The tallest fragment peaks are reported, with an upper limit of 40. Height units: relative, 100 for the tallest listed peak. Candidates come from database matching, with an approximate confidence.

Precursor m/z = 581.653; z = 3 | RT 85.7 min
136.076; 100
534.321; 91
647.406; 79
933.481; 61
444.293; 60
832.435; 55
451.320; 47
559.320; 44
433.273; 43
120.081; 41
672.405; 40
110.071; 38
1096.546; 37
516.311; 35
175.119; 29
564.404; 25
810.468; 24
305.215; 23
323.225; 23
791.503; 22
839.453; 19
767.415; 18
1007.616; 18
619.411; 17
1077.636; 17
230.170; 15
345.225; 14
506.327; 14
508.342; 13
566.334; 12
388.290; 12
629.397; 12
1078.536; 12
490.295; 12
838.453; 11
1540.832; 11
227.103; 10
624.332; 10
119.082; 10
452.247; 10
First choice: (+304.21)-QTLYTC(+57.02)LDVGLR 99%
Modifications: a TMTpro tag on the N-terminus and carbamidomethylation on C6 | Explained intensity: 67% | Bond coverage: 10 of 11 | Measured neutral mass: 1741.937 Da | Residues the ladder does not order: G10-L11
Peak labels: 175.119 y1, 345.225 y3, 444.293 y4, 559.320 y5, 672.405 y6, 832.435 y7, 933.481 y8, 1096.546 y9, 433.273 b1, 534.321 b2, 647.406 b3, 810.468 b4, 1078.536 y9-H2O, 516.311 b2-H2O, 629.397 b3-H2O, 506.327 a2, 619.411 a3, 136.076 Y immonium, 305.215 intact tag

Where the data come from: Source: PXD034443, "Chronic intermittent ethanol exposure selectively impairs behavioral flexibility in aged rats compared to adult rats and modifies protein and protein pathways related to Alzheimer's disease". Sample origin: Rattus norvegicus. Sample details: material: hippocampus; time: young adult (8 weeks old at start); tmt mix: ethanol gavage and water gavage rats; fraction: 6. The enzyme used for digestion was trypsin. The peptides were measured on Q Exactive HF.